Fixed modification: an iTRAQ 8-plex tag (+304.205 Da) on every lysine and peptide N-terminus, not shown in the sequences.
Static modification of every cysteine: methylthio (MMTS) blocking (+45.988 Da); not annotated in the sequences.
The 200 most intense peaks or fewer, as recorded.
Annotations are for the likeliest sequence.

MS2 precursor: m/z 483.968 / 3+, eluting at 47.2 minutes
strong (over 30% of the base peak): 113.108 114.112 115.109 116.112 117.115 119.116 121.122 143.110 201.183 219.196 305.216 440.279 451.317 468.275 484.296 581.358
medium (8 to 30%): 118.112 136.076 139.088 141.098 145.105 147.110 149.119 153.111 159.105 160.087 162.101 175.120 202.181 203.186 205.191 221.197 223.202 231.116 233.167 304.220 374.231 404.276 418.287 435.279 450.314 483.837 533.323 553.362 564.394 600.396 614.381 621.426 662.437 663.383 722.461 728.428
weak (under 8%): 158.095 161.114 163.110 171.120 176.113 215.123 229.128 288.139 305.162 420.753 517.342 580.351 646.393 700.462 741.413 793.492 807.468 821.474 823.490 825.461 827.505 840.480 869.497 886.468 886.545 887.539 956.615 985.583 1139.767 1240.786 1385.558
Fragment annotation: 468.275 b1, 451.317 y1, 581.358 b2, 116.112 reporter, 440.279 a1, 121.122 reporter, 115.109 reporter, 117.115 reporter, 114.112 reporter, 113.108 reporter, 119.116 reporter, 435.279 y5++, 118.112 reporter, 621.426 y3, 728.428 b3, 722.461 y4, 564.394 y2, 136.076 immonium Y, 553.362 a2
Candidate: YLFTGLK
Probability correct: 99%
Mods: only the fixed ones
Monoisotopic mass: 1448.8853 Da
Explained intensity: 49%
Cleavages seen: 6 of 6
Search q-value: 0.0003
Protein match: Ubiquitin carboxyl-terminal hydrolase 14 (USP14, P54578)
Observed mass: 1448.882 Da

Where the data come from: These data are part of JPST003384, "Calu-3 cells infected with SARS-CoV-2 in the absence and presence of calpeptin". The sample was taken from Homo sapiens. Cell lysate proteins digested and fractionated (apparently cation exchange, CEX fractions); 85 min LC gradient on a TripleTOF 5600. Sample conditions: strain: Calu-3; material: cells. The sample was digested using trypsin. Acquisition was done on TripleTOF 5600.